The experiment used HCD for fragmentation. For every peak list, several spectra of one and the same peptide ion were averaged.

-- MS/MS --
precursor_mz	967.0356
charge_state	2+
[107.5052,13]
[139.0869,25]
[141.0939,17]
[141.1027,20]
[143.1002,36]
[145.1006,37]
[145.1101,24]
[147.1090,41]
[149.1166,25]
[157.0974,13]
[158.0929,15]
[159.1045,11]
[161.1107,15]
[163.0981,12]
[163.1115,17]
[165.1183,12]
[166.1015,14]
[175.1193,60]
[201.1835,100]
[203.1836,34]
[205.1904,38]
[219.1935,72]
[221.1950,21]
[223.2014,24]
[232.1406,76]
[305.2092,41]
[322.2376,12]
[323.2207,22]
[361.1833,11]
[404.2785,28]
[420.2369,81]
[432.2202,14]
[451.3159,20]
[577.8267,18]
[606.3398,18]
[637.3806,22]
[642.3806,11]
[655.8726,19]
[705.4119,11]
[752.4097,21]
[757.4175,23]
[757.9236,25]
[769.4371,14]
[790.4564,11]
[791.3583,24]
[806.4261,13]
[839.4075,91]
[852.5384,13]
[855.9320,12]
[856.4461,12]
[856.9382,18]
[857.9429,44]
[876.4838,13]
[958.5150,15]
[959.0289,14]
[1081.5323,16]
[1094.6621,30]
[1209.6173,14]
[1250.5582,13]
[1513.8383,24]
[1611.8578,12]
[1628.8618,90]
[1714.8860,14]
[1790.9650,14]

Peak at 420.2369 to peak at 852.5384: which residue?
A gap of 432.3015 fits lysine (K) with an iTRAQ 8-plex tag, residue mass 432.3003.

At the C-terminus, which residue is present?
Arginine [R].

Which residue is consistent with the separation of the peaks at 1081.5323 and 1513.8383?
The gap equals 432.3060 and corresponds to lysine (K) with an iTRAQ 8-plex tag, which has a residue mass of 432.3003.

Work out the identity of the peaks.
y1 (175.1193); y2 (232.1406); y3 (361.1833); y4 (432.2202); y7 (839.4075); y9 (1081.5323); y10 (1513.8383); y10²⁺ (757.4175); b1 (420.2369); b2 (852.5384); b4 (1094.6621); y1-NH3 (158.0929); precursor-NH3²⁺ (958.5150); cleaved tag (305.2092); y10²⁺ M+1 (757.9236); precursor-NH3²⁺ M+1 (959.0289)

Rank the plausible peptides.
{"[+304.2054]-DK[+304.2054]LEPYFAEGR": 0.99}

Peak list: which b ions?
b1, b2 and b4.

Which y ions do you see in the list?
y1, y2, y3, y4, y7, y9 and y10.